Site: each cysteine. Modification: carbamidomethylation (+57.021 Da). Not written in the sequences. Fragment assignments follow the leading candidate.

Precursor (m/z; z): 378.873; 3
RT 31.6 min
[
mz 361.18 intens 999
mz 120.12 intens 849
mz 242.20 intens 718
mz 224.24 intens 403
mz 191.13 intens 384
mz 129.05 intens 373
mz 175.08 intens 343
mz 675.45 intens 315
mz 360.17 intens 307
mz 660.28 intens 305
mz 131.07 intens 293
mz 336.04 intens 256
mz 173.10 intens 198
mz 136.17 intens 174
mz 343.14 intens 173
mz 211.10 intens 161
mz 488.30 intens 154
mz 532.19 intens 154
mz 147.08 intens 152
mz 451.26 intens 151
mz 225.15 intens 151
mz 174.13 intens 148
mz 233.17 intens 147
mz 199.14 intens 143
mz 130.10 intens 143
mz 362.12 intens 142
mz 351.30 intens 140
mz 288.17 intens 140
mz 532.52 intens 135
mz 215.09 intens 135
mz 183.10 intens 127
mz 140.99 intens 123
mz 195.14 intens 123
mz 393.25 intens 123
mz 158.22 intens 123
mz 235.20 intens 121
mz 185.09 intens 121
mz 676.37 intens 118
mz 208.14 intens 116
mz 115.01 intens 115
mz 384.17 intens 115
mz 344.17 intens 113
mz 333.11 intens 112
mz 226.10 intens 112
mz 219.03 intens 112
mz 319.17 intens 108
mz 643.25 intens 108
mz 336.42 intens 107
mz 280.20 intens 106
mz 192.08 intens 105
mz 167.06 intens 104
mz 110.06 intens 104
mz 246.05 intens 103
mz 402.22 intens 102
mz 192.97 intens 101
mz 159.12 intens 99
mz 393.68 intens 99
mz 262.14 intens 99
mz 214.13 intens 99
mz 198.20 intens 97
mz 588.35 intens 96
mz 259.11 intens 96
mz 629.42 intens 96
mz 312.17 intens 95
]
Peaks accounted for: 175.08 -> y_1+ | 288.17 -> y_2+ | 451.26 -> y_3+ | 588.35 -> y_4+ | 675.45 -> y_5+ | 402.22 -> y_6++ | 532.19 -> y_8++ | 219.03 -> b_2+ | 191.13 -> a_2+ | 110.06 -> H immonium | 120.12 -> F immonium | 136.17 -> Y immonium | 676.37 -> y_5+ isotope
Interpretation: AFLQSHYLR
Estimated probability: 0.99
Modified residues: none; Monoisotopic mass: 1133.5982 Da; Protein: Zinc finger protein 976 (Zfp976, E9Q981); Protein positions: 475-483; Measured neutral mass: 1133.597 Da; Residues whose order the peaks leave open: none

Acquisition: Sampled organism(s): Mus musculus. Sample conditions: strain: embryonic stem cells; material: nuclear extract; genotype: FLAG-BMAL1 expressing; treatment: anti-FLAG immunoprecipitation; extract: anti-FLAG pull-down, on-bead tryptic digest. Proteins were subjected to digestion with trypsin. Acquired on LTQ Orbitrap with HCD. Fragment tolerance: 0.5 m/z.